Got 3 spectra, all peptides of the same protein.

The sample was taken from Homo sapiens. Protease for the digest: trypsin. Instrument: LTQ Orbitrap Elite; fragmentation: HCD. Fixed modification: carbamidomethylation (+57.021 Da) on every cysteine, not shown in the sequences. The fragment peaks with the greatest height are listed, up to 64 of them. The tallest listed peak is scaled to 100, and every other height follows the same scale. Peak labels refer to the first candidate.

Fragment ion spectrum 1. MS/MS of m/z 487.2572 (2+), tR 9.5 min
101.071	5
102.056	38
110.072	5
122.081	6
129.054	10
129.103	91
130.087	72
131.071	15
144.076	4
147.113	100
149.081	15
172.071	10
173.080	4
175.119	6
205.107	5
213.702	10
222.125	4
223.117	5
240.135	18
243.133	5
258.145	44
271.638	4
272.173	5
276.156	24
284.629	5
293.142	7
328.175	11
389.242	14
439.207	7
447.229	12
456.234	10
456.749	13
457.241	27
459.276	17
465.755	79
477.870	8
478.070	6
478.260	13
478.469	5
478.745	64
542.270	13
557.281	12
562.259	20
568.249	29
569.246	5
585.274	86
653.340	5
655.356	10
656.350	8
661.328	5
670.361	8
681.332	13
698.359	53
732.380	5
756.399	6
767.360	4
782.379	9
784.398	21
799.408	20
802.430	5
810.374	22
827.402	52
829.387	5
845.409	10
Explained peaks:
y1 +K	147.113
y2 +E	276.156
y3 +L	389.242
y6 +RQE	802.430
b1 +[+43.0058]-Q	172.071
b2 +R	328.175
b3 +Q	456.234
b4 +E	585.274
b4^2+	293.142
b5 +L	698.359
b6 +E	827.402
y1-H2O	129.103
y1-NH3	130.087
y2-H2O	258.145
b3-NH3	439.207
b4-NH3	568.249
b4-NH3^2+	284.629
b5-NH3	681.332
b6-NH3	810.374
a1	144.076
a4	557.281
a5	670.361
a6	799.408
prec-H2O^2+	478.260
prec-NH3^2+	478.745
int. EL	243.133
Q immonium	101.071
E immonium	102.056
Hits:
1) [+43.0058]-QRQELEK: 85%
2) none of these: 15%

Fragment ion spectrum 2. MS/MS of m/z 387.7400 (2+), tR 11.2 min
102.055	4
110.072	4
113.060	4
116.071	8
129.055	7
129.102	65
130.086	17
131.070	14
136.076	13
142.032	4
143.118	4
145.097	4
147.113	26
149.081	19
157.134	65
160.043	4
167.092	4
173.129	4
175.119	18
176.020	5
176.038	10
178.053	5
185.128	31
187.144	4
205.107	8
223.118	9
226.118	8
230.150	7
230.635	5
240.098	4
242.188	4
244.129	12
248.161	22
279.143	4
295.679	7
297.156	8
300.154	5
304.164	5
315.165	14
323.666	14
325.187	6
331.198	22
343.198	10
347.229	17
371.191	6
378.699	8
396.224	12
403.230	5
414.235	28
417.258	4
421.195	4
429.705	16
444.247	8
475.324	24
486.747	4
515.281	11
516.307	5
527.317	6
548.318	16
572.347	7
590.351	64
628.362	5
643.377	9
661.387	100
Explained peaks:
y1 +K	147.113
y2 +T	248.161
y3 +V	347.229
y4 +K	475.324
y5 +D	590.351
y5^2+	295.679
y6 +A	661.387
y6^2+	331.198
b2 +LA	185.128
b3 +D	300.154
b5 +KV	527.317
b6 +T	628.362
y1-H2O	129.102
y1-NH3	130.086
y2-H2O	230.150
y6-H2O	643.377
a2	157.134
int. DK	244.129
int. ADK	315.165
int. DKV	343.198
int. ADKV	414.235
int. DKVT	444.247
Hits:
1) LADKVTK: 99%

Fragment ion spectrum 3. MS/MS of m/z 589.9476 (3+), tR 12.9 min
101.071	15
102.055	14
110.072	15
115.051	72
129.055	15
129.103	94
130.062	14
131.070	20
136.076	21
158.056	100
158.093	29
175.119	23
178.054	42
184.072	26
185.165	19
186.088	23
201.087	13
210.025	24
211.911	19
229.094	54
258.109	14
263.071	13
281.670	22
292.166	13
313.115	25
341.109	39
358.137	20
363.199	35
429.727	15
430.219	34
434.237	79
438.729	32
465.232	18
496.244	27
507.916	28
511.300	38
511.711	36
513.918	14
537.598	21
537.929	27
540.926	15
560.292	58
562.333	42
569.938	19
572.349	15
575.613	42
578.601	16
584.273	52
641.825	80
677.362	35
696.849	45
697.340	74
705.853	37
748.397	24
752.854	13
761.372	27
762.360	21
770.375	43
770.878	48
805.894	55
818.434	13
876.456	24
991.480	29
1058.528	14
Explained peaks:
y1 +R	175.119
y3 +ST	363.199
y4 +A	434.237
y5 +K	562.333
y5^2+	281.670
y6 +D	677.362
y7 +A	748.397
y8 +Q	876.456
y8^2+	438.729
y9 +D	991.480
y9^2+	496.244
y10^2+ +K	560.292
y11^2+ +Y	641.825
y12^2+ +Q	705.853
y13^2+ +E	770.375
y13^3+	513.918
y14^2+ +A	805.894
y14^3+	537.598
b1 +[+43.0058]-N	158.056
b2 +A	229.094
b3 +E	358.137
y1-NH3	158.093
y8-H2O^2+	429.727
y8-NH3^2+	430.219
y12-H2O^2+	696.849
y12-NH3^2+	697.340
y13-H2O^2+	761.372
b3-NH3	341.109
a1	130.062
prec-NH3^3+	584.273
int. AE	201.087
int. EQ	258.109
int. YK	292.166
Q immonium	101.071
E immonium	102.055
Y immonium	136.076
y14^3+ 13C	537.929
y13^2+ 13C	770.878
Hits:
1) [+43.0058]-NAEQYKDQADKASTR: 85%
2) none of these: 15%

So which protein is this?
Myosin-9 (MYH9, P35579).